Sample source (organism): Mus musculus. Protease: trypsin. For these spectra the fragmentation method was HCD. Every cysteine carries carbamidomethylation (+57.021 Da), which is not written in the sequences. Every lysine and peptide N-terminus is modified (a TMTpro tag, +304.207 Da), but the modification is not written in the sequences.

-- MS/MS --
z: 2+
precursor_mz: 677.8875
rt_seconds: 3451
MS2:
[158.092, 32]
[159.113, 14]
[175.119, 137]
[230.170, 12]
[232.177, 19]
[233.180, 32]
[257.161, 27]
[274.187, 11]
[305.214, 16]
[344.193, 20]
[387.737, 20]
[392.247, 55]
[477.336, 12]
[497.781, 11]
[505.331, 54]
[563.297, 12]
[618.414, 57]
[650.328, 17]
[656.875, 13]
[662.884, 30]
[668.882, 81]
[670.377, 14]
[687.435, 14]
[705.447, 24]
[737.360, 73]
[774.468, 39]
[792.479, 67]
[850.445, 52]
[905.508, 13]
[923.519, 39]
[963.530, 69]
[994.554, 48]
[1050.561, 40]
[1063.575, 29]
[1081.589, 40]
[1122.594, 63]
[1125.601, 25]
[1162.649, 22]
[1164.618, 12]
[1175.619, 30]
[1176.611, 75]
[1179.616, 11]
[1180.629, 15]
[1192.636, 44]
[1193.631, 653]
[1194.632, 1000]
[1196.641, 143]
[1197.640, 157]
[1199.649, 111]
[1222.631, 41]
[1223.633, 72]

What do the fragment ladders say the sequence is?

Precursor m/z 677.8875, charge 2+, neutral mass 1353.760 Da.

y series from the C-terminal end, starting value H2O + H+ (19.018):
y1 175.119: +156.101 = R
y2 274.187: +99.068 = V
y? 563.297: +289.110 = a stretch that the mass alone does not identify
y? 650.328: +87.031 = S
y? 737.360: +87.032 = S
y? 850.445: +113.085 = L/I
y? 963.530: +113.085 = L/I
Delta mass, final y ion to intact peptide (MH+): 391.24 = S with the terminal +304.21

The b ladder begins at 1.007 (a proton) and is read from the N-terminus:
b1 392.247: +391.240 = S with the terminal +304.21
b2 505.331: +113.084 = L/I
b3 618.414: +113.083 = L/I
b4 705.447: +87.033 = S
b5 792.479: +87.032 = S
b6 923.519: +131.040 = M
b7 994.554: +71.035 = A
b8 1081.589: +87.035 = S
Delta mass, final b ion to full peptide (MH+ minus water): 255.17 = a gap that may be R + V (this step gives no order)

The matched peptide is SLISSMASVR, calculated mass 1353.761 Da. The masses do not tell L from I, so that choice is not read from the ladders.

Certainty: 99%
Marked peaks:
y1	175.119
p-H2O++	668.882
y7	737.360
y9	963.530
b5	792.479
b3	618.414
b1	392.247
b2	505.331
y8	850.445
b7	994.554
b8	1081.589
b5-H2O	774.468
b6	923.519
y1-NH3	158.092
b8-H2O	1063.575
y2-NH3	257.161
b4	705.447
b9-H2O	1162.649
y3-NH3	344.193
y6	650.328
cleaved tag	305.214
b4-H2O	687.435
b6-H2O	905.508
y5	563.297
a2	477.336
y2	274.187